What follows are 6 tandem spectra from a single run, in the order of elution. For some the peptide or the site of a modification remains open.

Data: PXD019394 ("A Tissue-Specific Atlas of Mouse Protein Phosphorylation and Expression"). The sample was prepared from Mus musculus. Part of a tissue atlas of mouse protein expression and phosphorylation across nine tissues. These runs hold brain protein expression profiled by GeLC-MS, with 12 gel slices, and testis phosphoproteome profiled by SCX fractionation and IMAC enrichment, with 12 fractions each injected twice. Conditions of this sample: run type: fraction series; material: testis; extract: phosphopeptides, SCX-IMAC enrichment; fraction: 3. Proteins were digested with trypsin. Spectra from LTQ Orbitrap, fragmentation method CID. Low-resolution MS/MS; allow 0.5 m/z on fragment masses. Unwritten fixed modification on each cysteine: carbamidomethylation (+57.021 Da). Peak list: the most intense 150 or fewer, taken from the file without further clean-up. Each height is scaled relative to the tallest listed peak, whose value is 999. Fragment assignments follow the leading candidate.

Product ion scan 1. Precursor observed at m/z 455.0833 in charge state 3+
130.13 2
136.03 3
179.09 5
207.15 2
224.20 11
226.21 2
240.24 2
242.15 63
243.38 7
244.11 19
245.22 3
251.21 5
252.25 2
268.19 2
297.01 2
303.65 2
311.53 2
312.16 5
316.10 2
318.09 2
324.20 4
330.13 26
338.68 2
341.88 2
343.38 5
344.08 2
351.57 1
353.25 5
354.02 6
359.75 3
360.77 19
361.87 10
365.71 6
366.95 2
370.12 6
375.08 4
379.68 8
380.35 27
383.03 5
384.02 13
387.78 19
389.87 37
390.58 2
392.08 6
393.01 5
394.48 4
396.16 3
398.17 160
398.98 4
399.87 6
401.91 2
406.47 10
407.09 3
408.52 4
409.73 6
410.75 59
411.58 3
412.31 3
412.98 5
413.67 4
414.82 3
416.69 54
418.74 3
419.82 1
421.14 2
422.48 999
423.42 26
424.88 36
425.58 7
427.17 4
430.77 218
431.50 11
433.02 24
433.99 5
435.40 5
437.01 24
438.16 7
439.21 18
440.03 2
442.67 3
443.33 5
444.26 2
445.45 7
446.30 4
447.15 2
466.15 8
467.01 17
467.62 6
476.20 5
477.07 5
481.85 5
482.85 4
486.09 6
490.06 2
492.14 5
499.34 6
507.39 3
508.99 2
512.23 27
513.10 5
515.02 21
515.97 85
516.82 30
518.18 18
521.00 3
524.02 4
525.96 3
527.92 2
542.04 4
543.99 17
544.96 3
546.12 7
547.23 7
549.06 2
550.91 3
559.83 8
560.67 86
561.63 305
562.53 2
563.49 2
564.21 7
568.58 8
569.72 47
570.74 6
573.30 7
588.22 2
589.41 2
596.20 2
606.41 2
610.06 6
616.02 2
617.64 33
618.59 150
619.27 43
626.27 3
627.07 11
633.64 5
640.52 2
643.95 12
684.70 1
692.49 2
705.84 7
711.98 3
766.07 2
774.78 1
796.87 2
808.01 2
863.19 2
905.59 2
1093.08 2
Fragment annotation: no assignments
Leading candidate: no peptide assigned
Observed mass: 1362.228 Da

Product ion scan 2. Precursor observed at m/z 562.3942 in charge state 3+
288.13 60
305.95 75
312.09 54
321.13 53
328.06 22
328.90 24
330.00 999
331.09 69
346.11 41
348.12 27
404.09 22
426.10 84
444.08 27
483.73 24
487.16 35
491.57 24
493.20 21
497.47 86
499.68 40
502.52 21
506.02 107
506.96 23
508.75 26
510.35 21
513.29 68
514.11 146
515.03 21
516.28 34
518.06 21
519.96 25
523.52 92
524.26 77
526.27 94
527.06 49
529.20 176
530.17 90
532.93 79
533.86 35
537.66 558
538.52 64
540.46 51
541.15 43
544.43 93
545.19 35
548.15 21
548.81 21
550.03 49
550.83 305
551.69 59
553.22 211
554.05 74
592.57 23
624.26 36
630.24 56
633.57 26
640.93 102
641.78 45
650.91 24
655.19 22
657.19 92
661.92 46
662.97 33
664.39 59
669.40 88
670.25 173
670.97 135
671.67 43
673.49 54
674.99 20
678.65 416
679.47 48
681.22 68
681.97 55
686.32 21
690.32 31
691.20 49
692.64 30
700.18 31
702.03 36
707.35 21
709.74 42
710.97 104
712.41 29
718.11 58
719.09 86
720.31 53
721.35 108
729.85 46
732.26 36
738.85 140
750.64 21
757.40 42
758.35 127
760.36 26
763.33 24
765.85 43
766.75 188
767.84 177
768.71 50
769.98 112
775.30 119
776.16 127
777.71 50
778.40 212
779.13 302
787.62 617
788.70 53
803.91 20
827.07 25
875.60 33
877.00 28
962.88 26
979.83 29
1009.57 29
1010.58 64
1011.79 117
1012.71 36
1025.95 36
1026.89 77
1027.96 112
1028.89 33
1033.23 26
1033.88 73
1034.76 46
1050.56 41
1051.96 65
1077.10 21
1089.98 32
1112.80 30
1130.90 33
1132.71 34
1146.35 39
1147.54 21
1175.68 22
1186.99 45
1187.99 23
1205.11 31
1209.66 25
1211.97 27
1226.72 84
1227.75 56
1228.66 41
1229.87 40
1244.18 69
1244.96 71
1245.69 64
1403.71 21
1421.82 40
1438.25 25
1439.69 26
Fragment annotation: no assignments
Leading candidate: unassigned
Observed mass: 1684.161 Da

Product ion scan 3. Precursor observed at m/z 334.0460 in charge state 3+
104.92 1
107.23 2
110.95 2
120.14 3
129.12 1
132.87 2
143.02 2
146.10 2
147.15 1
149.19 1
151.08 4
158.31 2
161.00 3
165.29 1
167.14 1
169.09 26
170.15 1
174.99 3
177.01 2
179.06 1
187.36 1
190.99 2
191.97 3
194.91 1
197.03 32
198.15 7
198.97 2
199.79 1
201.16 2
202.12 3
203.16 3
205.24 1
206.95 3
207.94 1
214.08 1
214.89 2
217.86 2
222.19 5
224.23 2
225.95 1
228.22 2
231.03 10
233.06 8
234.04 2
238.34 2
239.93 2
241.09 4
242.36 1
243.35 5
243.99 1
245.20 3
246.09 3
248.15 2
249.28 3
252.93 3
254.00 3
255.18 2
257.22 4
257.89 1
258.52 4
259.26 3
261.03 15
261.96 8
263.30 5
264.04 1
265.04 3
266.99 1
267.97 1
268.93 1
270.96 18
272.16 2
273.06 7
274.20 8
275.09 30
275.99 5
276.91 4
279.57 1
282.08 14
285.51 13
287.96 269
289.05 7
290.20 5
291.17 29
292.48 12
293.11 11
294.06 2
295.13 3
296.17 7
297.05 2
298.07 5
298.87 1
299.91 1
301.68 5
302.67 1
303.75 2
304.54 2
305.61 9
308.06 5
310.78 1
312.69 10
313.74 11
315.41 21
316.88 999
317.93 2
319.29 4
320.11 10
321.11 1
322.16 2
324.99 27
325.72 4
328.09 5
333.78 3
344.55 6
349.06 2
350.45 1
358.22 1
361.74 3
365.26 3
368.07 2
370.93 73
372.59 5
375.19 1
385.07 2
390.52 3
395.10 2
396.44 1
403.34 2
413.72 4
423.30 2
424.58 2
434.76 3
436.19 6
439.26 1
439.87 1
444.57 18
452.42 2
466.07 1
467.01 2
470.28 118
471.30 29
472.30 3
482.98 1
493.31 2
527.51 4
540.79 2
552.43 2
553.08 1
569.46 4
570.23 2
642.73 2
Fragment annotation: no assignments
Leading candidate: no peptide assigned
Observed mass: 999.116 Da

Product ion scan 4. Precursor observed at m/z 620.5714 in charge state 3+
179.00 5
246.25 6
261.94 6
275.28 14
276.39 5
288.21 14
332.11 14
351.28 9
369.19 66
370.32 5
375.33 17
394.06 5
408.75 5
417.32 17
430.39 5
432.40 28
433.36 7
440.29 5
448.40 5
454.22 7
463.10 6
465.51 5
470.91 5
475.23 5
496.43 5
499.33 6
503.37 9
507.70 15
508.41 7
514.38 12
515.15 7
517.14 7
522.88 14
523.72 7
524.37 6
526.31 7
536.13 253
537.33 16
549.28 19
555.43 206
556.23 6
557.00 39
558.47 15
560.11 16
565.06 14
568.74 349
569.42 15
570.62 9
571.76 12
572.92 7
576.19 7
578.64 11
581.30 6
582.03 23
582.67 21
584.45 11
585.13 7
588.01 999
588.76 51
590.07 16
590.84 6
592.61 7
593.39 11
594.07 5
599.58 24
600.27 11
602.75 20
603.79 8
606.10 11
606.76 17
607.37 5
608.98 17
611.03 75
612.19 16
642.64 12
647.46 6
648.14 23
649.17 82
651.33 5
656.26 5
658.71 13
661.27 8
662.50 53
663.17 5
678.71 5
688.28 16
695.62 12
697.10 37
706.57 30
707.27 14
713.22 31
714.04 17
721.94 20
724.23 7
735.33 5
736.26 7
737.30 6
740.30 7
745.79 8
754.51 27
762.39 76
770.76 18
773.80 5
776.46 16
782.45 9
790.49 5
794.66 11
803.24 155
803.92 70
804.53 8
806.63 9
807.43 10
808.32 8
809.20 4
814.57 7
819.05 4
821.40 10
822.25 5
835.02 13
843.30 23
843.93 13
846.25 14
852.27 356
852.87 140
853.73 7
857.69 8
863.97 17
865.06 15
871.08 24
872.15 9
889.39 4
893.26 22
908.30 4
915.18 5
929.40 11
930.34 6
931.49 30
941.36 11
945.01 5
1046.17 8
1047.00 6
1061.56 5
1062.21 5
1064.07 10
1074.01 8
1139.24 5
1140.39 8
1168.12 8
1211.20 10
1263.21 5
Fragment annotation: no assignments
Leading candidate: unassigned
Observed mass: 1858.692 Da

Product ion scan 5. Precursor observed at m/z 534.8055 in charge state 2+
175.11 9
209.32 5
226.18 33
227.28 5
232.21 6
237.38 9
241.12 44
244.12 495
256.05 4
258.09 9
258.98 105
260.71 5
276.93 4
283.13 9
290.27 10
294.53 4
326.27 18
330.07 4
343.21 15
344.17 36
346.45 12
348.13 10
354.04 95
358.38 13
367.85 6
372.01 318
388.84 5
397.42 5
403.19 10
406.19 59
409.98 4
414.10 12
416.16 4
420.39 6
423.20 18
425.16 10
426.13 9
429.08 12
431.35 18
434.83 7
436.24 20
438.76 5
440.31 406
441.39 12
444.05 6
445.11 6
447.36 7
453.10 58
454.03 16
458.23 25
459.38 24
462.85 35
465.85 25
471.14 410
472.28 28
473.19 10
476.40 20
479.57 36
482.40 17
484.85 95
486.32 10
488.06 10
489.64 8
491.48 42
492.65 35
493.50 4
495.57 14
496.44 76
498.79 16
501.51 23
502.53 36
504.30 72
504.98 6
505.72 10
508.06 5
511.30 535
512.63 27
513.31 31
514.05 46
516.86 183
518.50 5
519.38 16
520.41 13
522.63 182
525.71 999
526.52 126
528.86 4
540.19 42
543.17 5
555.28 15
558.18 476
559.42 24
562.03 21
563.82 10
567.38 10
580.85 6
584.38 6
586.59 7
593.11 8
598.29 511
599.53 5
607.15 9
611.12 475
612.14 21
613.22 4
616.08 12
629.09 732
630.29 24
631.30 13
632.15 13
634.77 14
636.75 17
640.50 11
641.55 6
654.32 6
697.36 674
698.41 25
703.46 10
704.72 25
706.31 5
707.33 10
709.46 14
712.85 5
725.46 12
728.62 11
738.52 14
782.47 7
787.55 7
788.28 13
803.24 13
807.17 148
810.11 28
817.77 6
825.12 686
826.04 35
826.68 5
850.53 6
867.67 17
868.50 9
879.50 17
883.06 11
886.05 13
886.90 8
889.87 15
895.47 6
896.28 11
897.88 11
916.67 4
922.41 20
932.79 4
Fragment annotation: no assignments
Leading candidate: unknown
Observed mass: 1067.596 Da

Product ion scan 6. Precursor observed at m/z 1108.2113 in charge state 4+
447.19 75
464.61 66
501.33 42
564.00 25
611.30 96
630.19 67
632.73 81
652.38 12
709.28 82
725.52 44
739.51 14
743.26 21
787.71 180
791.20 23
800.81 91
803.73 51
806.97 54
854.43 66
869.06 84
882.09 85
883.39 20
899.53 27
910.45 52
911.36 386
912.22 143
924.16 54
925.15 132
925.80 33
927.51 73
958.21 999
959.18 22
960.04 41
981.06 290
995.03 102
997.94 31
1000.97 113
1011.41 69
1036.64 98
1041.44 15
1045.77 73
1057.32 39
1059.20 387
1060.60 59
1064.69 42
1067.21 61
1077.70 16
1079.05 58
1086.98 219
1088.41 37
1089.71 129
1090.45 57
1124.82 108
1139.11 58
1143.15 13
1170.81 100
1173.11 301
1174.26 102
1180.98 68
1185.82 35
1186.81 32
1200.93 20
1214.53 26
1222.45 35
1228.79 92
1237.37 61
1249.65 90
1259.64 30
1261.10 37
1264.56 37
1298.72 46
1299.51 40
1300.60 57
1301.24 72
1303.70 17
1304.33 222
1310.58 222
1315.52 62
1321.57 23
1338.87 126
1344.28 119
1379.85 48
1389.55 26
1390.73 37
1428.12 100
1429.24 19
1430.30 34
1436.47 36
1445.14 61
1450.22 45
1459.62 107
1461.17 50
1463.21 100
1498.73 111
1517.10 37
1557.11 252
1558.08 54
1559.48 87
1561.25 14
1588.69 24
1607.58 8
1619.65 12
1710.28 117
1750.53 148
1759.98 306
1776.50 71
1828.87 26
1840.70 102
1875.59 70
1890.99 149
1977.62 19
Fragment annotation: no assignments
Leading candidate: not identified
Observed mass: 4428.816 Da